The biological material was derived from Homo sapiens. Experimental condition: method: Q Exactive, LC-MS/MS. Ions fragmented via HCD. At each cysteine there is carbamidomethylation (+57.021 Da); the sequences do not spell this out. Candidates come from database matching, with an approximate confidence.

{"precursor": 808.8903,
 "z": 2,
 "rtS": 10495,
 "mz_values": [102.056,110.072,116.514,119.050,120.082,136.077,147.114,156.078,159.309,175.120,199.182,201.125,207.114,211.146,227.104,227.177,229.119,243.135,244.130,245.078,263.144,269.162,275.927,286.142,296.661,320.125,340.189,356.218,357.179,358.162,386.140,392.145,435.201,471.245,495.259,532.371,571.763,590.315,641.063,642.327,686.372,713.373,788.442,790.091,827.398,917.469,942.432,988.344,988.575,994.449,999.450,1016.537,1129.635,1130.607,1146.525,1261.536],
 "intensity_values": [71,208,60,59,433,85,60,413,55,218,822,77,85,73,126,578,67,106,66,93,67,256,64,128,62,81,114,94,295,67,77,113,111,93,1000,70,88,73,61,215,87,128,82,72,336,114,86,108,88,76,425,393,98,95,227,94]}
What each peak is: 102.06 = immonium E, 110.07 = immonium H, 120.08 = immonium F, 156.08 = y1, 199.18 = a2, 227.10 = int(PE), 227.18 = b2, 243.14 = int(LE), 245.08 = int(ED), 269.16 = y2, 320.13 = int(DFG), 340.19 = int(PEI), 356.22 = b3, 358.16 = int(LED), 392.15 = int(EDF), 471.25 = b4, 495.26 = y4, 642.33 = y5, 713.37 = y6, 827.40 = y8, 942.43 = y9, 999.45 = y10, 1146.53 = y11, 1261.54 = y12
Call: LLEDFGDGGAFPEIH, probability 0.99
Modified residues: none
Elemental formula: C74H105N17O24
Precursor error: +8.8 ppm
Share of listed intensity explained: 66%